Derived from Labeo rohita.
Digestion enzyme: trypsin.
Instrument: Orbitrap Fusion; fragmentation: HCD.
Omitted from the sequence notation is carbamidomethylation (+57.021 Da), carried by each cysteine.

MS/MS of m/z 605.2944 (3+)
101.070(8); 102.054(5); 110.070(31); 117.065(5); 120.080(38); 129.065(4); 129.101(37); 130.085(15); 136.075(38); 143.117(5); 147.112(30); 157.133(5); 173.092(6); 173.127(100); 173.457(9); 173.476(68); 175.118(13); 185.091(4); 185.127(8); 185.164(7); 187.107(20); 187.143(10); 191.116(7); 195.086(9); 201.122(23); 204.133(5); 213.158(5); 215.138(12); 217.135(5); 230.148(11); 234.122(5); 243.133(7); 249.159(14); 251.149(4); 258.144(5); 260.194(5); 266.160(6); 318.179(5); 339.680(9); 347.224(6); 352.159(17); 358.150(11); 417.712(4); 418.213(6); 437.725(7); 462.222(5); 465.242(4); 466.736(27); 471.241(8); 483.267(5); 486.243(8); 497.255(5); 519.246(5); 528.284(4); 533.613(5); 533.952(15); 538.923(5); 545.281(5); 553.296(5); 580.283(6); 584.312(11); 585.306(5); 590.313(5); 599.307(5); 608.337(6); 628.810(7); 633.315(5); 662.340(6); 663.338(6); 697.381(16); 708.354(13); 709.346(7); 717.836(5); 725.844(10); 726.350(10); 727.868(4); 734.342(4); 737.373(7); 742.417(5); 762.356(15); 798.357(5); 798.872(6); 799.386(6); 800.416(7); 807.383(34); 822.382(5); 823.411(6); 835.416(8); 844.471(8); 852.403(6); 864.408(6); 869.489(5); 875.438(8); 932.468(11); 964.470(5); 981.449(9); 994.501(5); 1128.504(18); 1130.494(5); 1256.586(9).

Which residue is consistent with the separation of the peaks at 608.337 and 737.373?
The separation is 129.036, consistent with glutamate (E) at residue mass 129.043.

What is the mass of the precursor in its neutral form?
1812.861 Da, the result of (m/z minus 1.00728) times 3.

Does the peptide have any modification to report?
None to report.

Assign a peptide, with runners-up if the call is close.
#1 SIYGHKFEDENFSLK	near certain, 99%

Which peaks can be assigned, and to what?
147.112 = y1 | 260.194 = y2 | 347.224 = y3 | 608.337 = y5 | 737.373 = y6 | 852.403 = y7 | 981.449 = y8 | 1128.504 = y9 | 1256.586 = y10 | 628.810 = y10(2+) | 725.844 = y12(2+) | 807.383 = y13(2+) | 201.122 = b2 | 734.342 = b12(2+) | 129.101 = y1-H2O | 130.085 = y1-NH3 | 590.313 = y5-H2O | 798.357 = y13-H2O(2+) | 798.872 = y13-NH3(2+) | 173.127 = a2 | 358.150 = internal-YGH | 486.243 = internal-YGHK | 102.054 = Imm-E | 110.070 = Imm-H | 120.080 = Imm-F | 136.075 = Imm-Y | 726.350 = y12(2+) M+1

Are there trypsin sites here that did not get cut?
1 skipped, after K6.